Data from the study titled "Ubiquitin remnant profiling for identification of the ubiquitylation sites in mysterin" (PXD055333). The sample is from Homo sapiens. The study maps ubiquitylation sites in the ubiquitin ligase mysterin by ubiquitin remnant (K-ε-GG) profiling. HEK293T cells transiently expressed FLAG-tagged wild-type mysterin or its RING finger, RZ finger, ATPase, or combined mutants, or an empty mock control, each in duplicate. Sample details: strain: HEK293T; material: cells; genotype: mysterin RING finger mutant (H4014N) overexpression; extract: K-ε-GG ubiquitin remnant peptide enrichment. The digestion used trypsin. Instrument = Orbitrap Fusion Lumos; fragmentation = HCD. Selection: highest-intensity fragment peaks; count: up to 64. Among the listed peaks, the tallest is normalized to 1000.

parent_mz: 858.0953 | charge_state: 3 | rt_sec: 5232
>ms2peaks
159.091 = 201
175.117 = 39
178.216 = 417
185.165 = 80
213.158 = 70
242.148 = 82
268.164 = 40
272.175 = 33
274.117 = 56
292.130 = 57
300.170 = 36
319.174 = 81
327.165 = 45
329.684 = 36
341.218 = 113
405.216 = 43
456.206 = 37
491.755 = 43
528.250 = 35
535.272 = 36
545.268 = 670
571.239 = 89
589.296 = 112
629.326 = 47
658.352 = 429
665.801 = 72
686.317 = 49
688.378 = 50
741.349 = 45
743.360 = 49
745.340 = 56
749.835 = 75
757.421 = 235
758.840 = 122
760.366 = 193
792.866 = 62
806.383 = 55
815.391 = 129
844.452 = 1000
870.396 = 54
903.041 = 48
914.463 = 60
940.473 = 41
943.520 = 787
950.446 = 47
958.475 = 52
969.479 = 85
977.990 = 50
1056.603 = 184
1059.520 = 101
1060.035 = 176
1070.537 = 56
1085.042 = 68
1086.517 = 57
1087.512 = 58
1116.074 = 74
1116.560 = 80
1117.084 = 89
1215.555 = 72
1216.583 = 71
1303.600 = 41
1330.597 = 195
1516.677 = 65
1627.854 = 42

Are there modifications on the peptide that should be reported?
Yes, the peptide bears a diglycine remnant of ubiquitin on K4.

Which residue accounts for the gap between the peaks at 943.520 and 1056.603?
The spacing of 113.083 matches leucine or isoleucine (L/I), whose residue mass is 113.084.

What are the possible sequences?
MGLK[GG]DTPTQEDWLVSVLPEGSR, 99%

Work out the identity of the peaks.
844.452 y8
943.520 y9
545.268 y5
658.352 y6
757.421 y7
159.091 Imm-W
1330.597 b11
760.366 b6
1056.603 y10
815.391 b13++
758.840 b12++
571.239 PTQED internal
319.174 y3
185.165 LV-CO internal
749.835 b12-H2O++
665.801 b11++
1215.555 b10
213.158 LV internal
1516.677 b12
1087.512 b9 iso1
1086.517 b9
806.383 b13-H2O++
958.475 b8
327.165 PTQ internal
175.117 y1
456.206 PTQE internal
329.684 y6++
300.170 WL internal
272.175 WL-CO internal

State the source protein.
Xaa-Pro aminopeptidase 1 (XPNPEP1, Q9NQW7), residues 95 to 116.